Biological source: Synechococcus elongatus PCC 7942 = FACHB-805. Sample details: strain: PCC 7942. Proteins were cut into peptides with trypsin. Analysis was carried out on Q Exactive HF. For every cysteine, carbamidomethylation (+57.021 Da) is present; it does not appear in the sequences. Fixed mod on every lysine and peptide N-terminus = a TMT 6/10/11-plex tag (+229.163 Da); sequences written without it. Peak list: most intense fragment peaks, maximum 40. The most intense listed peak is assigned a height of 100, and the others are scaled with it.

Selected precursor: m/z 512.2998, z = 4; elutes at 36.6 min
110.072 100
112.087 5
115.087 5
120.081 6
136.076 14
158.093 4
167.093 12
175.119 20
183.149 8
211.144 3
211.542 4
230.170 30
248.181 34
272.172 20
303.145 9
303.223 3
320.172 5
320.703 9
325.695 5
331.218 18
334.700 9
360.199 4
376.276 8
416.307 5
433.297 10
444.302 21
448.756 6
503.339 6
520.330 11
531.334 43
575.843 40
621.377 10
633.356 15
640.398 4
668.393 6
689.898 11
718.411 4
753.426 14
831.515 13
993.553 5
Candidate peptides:
1) TISHLDYRPITSGK [very high, 99%]
Intensity explained: 73%
Backbone bonds with an ion: 11 of 13
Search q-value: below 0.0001
Fragment ions: 110.072: immonium H | 112.087: immonium R-NH3 | 136.076: immonium Y | 183.149: internal PI-CO | 211.144: internal PI | 230.170: tag ion | 303.223: a1 | 320.172: internal YR | 325.695: b4-H2O^2 | 331.218: b1 | 334.700: b4^2 | 376.276: y1 | 416.307: a2 | 433.297: y2 | 444.302: b2 | 448.756: b6^2 | 503.339: a3 | 520.330: y3 | 531.334: b3 | 575.843: y8^2 | 621.377: y4 | 633.356: y9^2 | 640.398: a4 | 668.393: b4 | 689.898: y10^2 | 831.515: y6